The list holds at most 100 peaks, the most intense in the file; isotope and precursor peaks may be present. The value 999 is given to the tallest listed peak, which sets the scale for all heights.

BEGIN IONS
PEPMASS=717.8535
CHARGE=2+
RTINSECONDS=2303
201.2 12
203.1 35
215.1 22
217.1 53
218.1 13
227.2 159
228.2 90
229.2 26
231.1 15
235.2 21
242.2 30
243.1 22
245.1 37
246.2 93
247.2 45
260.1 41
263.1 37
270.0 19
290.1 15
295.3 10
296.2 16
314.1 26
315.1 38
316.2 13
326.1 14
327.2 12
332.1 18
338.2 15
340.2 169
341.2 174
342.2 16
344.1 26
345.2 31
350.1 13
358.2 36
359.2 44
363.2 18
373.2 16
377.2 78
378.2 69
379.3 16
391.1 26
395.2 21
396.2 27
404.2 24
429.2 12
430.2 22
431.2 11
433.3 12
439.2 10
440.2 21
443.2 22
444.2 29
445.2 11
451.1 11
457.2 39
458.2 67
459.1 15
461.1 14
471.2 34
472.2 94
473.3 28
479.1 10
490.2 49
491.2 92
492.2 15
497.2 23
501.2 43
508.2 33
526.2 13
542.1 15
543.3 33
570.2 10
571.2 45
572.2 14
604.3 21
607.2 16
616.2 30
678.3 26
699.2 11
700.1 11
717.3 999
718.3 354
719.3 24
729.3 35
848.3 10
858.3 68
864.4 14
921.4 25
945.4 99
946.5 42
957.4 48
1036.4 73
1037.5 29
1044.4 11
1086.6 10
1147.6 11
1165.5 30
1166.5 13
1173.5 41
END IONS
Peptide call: TTGMVPMPTDSGLK
Estimated confidence: 90%
Mods: none; Monoisotopic mass: 1433.6894 Da; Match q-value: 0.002; Source protein: Polyketide synthase PksJ (pksJ, P40806); Protein positions: 3051-3064; Neutral mass: 1433.692 Da; Order taken from the database: G3-M4, P8-D10, S11-K14
Peak assignments: 945.4 = y9 | 472.2 = b5-H2O | 490.2 = b5 | 359.2 = y7^2 | 946.5 = y9 M+1 | 203.1 = b2 | 391.1 = b4 | 404.2 = y4 | 363.2 = a4 | 373.2 = b4-H2O | 350.1 = y7-H2O^2 | 1044.4 = y10 | 699.2 = y7-H2O | 570.2 = b6-NH3 | 848.3 = y8

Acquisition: Taxon: Bacillus subtilis subsp. subtilis NCIB 3610 = ATCC 6051 = DSM 10. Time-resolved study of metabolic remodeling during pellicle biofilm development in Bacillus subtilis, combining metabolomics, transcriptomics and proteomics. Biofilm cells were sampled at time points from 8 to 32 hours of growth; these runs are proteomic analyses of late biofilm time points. The enzyme used for digestion was trypsin. Peptides were fragmented with HCD. Fragment masses are of low resolution, good to about 0.5 m/z.